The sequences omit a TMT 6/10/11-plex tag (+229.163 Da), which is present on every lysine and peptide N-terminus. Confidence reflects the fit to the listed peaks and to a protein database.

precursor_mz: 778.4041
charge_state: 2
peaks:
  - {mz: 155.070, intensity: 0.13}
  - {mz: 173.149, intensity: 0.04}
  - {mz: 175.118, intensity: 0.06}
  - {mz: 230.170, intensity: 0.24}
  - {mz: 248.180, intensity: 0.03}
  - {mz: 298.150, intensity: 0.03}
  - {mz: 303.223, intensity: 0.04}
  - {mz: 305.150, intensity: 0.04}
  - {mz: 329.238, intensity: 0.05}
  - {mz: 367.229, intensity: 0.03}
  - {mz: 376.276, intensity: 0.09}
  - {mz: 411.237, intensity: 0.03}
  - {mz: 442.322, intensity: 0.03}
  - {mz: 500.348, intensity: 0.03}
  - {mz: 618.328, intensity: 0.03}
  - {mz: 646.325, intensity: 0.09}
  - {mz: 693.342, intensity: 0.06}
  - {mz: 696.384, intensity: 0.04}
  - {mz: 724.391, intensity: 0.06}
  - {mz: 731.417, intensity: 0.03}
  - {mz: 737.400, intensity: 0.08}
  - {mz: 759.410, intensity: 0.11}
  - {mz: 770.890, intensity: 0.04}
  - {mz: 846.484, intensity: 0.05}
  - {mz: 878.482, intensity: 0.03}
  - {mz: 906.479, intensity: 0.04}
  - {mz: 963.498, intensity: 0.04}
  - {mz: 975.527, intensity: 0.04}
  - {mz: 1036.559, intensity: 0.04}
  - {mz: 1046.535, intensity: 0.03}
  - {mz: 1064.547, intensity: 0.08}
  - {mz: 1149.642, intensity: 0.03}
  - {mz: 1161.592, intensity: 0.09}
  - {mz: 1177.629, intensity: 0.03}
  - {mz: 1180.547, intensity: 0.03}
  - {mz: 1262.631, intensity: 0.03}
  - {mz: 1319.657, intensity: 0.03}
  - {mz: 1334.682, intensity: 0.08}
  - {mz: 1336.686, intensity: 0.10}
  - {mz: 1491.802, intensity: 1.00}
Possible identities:
  TGEEIFGTIGM(ox)R, firm, 99%
Calculated mass: 1554.7915 Da
Error: +1.4 ppm
Explained intensity: 35%
Bonds covered: 7 of 11
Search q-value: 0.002
From protein: type I protein arginine methyltransferase (PRMT1, A0A8C0LXV1)
Taxon: Canis lupus
Measured neutral mass: 1554.794 Da
Ions assigned: y(1) (175.118), whole tag (230.170), a(1) (303.223), a(4) (618.328), b(4) (646.325), a(5) (731.417), b(5) (759.410), y(8)-CH4SO (846.484), a(6) (878.482), b(6) (906.479), b(7) (963.498), y(9)-CH4SO (975.527), a(8) (1036.559), b(8)-H2O (1046.535), b(8) (1064.547), a(9) (1149.642), y(11)-CH4SO (1161.592), b(9) (1177.629)

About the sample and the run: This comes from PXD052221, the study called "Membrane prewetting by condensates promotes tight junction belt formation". Derived from Canis lupus familiaris. Experimental condition: strain: MDCK-II. Protein digestion was performed with trypsin. Source instrument: Orbitrap Fusion Lumos.